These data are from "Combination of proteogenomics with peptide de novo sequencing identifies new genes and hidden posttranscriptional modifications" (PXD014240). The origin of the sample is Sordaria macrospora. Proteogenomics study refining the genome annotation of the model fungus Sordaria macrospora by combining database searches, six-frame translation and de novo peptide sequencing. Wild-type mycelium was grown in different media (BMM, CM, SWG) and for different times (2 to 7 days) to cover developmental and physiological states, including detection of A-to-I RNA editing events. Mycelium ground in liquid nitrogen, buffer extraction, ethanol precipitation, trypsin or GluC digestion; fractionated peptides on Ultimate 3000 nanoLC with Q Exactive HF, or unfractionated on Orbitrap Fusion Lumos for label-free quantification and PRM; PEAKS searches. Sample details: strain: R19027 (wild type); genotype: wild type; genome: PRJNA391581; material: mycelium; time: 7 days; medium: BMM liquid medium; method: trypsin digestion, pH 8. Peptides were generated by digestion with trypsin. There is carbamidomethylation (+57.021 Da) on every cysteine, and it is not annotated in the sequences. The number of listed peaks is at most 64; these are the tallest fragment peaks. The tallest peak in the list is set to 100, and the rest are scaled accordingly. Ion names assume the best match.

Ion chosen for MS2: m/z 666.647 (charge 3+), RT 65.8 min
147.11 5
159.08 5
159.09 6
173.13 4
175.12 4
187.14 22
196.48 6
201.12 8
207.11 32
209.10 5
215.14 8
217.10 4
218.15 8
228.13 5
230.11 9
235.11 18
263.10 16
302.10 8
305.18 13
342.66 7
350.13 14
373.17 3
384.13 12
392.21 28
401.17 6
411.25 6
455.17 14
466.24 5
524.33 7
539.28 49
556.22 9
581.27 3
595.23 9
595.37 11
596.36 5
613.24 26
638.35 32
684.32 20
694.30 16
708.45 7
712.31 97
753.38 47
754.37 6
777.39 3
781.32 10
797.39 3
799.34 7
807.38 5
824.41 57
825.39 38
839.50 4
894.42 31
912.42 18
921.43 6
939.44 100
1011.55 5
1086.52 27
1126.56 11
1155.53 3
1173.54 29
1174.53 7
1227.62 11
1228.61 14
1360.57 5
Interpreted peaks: 147.11 -> y1 +K | 218.15 -> y2 +A | 305.18 -> y3 +S | 392.21 -> y4 +S | 539.28 -> y5 +F | 638.35 -> y6 +V | 753.38 -> y7 +D | 824.41 -> y8 +A | 939.44 -> y9 +D | 1086.52 -> y10 +F | 1173.54 -> y11 +S | 384.13 -> b3 +MDH | 455.17 -> b4 +A | 556.22 -> b5 +T | 613.24 -> b6 +G | 712.31 -> b7 +V | 825.39 -> b8 +L | 912.42 -> b9 +S | 1174.53 -> b11 +FD | 1360.57 -> b13 +AD | 201.12 -> y2-NH3 | 921.43 -> y9-H2O | 1155.53 -> y11-H2O | 595.23 -> b6-H2O | 694.30 -> b7-H2O | 807.38 -> b8-H2O | 894.42 -> b9-H2O | 684.32 -> a7 | 159.08 -> int(TG) | 207.11 -> int(SF-CO) | 209.10 -> int(HA) | 217.10 -> int(SF-H2O) | 230.11 -> int(ATG) | 235.11 -> int(SF) | 263.10 -> int(FD) | 302.10 -> int(DAD) | 350.13 -> int(SFD) | 401.17 -> int(DADV)
Best match: MDHATGVLSFDADVFSSAK
Match confidence: 99%
Could also be: none
Modified residues: none; Elemental formula: C87H132N22O30S; Calculated mass: 1996.9200 Da; Source protein: Eukaryotic translation initiation factor 3 subunit A (TIF32, A0A8S8ZVP5); Organism: Sordaria macrospora; Order taken from the database: M1-H3
Likely also present: TLTQLNVTDGDMLALHVR, charge 3, m/z 666.36; its peaks: 175.12 -> y1 | 215.14 -> b2 | 411.25 -> y3 | 524.33 -> y4 | 595.37 -> y5 | 708.45 -> y6 | 839.50 -> y7 | 1011.55 -> y9 | 1227.62 -> y11